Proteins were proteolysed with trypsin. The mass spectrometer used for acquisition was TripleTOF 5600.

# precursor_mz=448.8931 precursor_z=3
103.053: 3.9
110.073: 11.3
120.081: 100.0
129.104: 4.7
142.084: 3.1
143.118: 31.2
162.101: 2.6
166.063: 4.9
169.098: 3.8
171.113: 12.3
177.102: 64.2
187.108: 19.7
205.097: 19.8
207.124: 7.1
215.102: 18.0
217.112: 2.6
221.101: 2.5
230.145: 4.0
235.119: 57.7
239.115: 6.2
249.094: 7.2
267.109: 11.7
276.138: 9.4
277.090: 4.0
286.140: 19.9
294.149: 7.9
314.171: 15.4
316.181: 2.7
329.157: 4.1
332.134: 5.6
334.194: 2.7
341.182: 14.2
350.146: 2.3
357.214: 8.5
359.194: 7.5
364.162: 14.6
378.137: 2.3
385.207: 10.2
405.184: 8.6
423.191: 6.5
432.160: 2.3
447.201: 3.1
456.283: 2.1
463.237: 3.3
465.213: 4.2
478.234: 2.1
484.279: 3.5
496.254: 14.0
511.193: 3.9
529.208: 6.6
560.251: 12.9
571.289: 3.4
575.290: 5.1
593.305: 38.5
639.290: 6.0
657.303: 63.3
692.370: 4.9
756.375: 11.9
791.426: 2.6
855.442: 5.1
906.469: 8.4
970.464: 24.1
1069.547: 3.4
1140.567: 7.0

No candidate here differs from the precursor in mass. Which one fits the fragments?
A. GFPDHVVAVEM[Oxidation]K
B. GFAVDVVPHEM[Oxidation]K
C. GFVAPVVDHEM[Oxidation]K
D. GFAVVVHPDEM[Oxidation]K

Candidate B: GFAVDVVPHEM[Oxidation]K. The matched b and y ions number 7 for A, 12 for B, 6 for C and 7 for D.

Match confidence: 99%
What each peak is: 110.073 -> imm. H | 120.081 -> imm. F | 129.104 -> y1-H2O | 143.118 -> internal-AV-CO | 171.113 -> internal-AV | 177.102 -> a2 | 187.108 -> internal-VD-CO | 205.097 -> b2 | 207.124 -> internal-PH-CO | 215.102 -> internal-VD | 235.119 -> internal-PH | 239.115 -> internal-HE-CO | 267.109 -> internal-HE | 276.138 -> b3 | 286.140 -> internal-AVD | 294.149 -> y2 | 314.171 -> internal-VDV | 329.157 -> y5^2+ | 359.194 -> y3-CH4SO | 364.162 -> internal-PHE | 385.207 -> internal-AVDV | 405.184 -> y3-H2O | 423.191 -> y3 | 496.254 -> y4-CH4SO | 560.251 -> y4 | 571.289 -> b6-H2O | 593.305 -> y5-CH4SO | 639.290 -> y5-H2O | 657.303 -> y5 | 692.370 -> y6-CH4SO | 756.375 -> y6 | 855.442 -> y7 | 906.469 -> y8-CH4SO | 970.464 -> y8 | 1069.547 -> y9 | 1140.567 -> y10